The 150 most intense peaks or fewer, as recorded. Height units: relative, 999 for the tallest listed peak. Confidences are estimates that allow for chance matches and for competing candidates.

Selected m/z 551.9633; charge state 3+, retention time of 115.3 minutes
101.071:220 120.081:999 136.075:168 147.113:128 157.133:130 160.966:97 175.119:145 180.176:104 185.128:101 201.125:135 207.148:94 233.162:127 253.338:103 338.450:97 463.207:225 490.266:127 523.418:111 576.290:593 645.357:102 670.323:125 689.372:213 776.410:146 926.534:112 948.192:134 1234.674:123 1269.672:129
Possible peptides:
1. ITQFLQFSLIQC(cam)R (99%)
Modifications: carbamidomethylation on C12
Chemical formula: C75H120N20O20S
Monoisotopic mass: 1652.8708 Da
What each peak is: y1 175.119, y3 463.207, y4 576.290, y5 689.372, y6 776.410, b4 490.266, internal SL 201.125, immonium Q 101.071, immonium F 120.081

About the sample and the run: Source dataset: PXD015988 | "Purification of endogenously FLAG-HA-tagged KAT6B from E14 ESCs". Taxonomy: Mus musculus. Conditions of this sample: strain: E14 embryonic stem cells; material: nuclear extract; genotype: endogenous N-terminal FLAG-HA-tagged Kat6b; treatment: FLAG affinity purification, bait KAT6B; extract: anti-FLAG pull-down eluate, in-gel trypsin digest. Enzyme: trypsin. Run on Orbitrap Fusion Lumos, fragmented with HCD.